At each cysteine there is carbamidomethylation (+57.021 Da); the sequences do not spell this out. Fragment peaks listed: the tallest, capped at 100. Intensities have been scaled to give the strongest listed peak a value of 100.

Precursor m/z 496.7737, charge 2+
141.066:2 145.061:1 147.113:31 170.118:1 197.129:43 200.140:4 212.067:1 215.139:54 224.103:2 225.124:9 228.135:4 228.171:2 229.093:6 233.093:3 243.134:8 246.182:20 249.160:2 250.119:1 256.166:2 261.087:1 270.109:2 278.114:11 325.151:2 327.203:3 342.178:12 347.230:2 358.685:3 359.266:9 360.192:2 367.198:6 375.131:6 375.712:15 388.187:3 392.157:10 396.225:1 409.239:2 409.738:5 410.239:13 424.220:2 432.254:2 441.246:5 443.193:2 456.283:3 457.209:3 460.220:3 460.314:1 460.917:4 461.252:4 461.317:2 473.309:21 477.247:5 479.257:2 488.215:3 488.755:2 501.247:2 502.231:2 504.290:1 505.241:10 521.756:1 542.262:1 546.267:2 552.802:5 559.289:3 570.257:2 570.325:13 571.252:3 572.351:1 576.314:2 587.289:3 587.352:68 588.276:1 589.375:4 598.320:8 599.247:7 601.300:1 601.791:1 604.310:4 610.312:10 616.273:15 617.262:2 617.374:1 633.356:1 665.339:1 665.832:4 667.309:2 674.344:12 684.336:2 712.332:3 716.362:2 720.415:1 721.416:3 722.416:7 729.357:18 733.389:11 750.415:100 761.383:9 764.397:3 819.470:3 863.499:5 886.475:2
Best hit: ELYNNLVK
Assignment confidence: very strong, 99%
Modifications: none | Calculated monoisotopic mass: 991.5338 Da | Precursor mass error: -1.0 ppm | Intensity explained: 66% | Bonds covered: 7 of 7 | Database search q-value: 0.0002 | Protein: Zinc finger protein 282 (ZNF282, Q9UDV7) | Residues: 221-228 | Stretches of unproven order: none
Peak identities: y1 = 147.113, int(NL-CO) = 200.140, a2 = 215.139, b2-H2O = 225.124, int(NL) = 228.135, y2-H2O = 228.171, int(NN) = 229.093, b2 = 243.134, y2 = 246.182, int(YN-CO) = 250.119, int(YN) = 278.114, int(NLV) = 327.203, int(NNL) = 342.178, y3 = 359.266, y6-NH3++ = 367.198, y6++ = 375.712, b3-H2O = 388.187, int(YNN) = 392.157, y7++ = 432.254, int(NNLV) = 441.246, y4-NH3 = 456.283, y4 = 473.309, b4-H2O = 502.231, int(LYNN) = 505.241, y5-NH3 = 570.325, y5 = 587.352, b5-H2O = 616.273, b5-NH3 = 617.262, b6-H2O = 729.357, y6-NH3 = 733.389, y6 = 750.415, y7 = 863.499

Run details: Organisms in this study: Homo sapiens and Mus musculus. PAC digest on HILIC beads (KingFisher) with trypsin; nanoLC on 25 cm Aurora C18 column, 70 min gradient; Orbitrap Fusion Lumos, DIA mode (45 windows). Conditions of this sample: genotype: JMJD5 catalytically dead mutant. enzyme=trypsin. Note that the data were acquired on Orbitrap Fusion Lumos with HCD fragmentation.